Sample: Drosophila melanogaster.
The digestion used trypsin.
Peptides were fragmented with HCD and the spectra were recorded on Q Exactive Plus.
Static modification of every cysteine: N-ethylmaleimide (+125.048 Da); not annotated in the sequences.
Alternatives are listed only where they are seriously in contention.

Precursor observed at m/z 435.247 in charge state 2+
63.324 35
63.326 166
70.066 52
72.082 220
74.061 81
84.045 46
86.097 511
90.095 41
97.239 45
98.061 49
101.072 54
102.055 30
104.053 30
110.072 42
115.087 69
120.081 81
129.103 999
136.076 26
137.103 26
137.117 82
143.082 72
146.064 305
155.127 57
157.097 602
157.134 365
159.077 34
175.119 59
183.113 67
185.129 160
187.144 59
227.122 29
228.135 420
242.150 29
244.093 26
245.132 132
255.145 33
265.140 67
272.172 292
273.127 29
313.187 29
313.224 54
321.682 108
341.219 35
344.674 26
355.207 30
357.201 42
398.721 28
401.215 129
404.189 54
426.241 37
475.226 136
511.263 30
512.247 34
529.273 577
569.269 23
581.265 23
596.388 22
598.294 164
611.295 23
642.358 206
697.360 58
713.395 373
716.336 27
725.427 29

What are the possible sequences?
GVAIQEPR
Match confidence: secure, 99%

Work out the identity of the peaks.
70.07	imm(P)
72.08	imm(V)
84.05	imm(E-H2O)
86.10	imm(L/I)
101.07	imm(Q)
102.06	imm(E)
129.10	a2
157.10	b2
157.13	int AI-CO
175.12	y1
185.13	int AI
228.14	b3
242.15	int IQ
255.15	y2-NH3
265.14	y4++
272.17	y2
313.19	int AIQ
313.22	a4
321.68	y5++
341.22	b4
357.20	y6++
401.22	y3
426.24	precursor-H2O++
511.26	y4-H2O
512.25	y4-NH3
529.27	y4
642.36	y5
713.40	y6
Likely interfering peptide: TTHTAGFLANDR, 3+, precursor 435.22. Ions: y3 404.19, y4 475.23, b6 569.27, b7 716.34